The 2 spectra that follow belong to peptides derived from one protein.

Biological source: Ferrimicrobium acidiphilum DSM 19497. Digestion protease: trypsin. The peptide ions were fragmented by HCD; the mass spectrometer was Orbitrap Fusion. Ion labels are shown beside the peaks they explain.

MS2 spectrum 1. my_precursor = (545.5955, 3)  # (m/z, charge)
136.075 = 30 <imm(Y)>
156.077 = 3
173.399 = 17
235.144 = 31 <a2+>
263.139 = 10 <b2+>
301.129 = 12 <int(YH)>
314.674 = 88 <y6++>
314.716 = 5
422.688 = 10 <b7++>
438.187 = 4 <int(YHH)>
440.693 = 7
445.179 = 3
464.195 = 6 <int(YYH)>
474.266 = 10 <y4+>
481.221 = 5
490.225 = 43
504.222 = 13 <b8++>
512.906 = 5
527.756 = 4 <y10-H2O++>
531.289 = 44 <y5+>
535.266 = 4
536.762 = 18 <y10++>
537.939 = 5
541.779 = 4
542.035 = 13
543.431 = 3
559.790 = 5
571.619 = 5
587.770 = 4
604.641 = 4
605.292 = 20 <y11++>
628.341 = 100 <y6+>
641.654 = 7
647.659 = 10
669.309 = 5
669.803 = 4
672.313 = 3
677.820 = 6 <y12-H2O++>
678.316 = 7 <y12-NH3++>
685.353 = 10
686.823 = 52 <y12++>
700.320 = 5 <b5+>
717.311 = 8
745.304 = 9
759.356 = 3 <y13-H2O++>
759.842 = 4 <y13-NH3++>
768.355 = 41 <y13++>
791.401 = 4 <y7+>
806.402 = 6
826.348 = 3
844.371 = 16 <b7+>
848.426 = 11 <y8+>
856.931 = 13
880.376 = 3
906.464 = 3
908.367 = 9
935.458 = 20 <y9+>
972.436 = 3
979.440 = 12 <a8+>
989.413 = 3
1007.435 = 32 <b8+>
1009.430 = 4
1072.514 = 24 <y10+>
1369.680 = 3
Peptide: VYYHHSGYPGGLRE (confidence 99%)

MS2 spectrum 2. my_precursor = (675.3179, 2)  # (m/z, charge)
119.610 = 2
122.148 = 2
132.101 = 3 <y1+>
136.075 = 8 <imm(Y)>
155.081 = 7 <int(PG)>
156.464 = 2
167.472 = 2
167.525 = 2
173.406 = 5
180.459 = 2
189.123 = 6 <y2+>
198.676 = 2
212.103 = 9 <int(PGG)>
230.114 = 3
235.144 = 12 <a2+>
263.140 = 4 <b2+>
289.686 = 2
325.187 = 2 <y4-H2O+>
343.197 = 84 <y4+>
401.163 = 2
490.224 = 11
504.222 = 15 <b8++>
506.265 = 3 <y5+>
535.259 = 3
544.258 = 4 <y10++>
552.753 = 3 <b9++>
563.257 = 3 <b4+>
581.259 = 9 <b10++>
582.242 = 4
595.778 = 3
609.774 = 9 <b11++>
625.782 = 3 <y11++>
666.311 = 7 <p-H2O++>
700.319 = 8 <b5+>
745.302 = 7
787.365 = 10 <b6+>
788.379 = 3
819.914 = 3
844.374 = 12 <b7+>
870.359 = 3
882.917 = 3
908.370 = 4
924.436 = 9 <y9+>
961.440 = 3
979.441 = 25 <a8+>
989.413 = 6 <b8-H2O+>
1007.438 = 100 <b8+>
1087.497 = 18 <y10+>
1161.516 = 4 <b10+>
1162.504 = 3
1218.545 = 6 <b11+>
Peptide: VYYHHSGYPGGL (confidence 99%)

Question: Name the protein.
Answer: Large ribosomal subunit protein uL13 (rplM, A0A0D8FX70).

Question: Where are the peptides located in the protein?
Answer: VYYHHSGYPGGL (73-84), VYYHHSGYPGGLRE (73-86).

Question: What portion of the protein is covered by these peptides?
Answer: Residues covered: 14; residues in the protein: 149; coverage: 9%.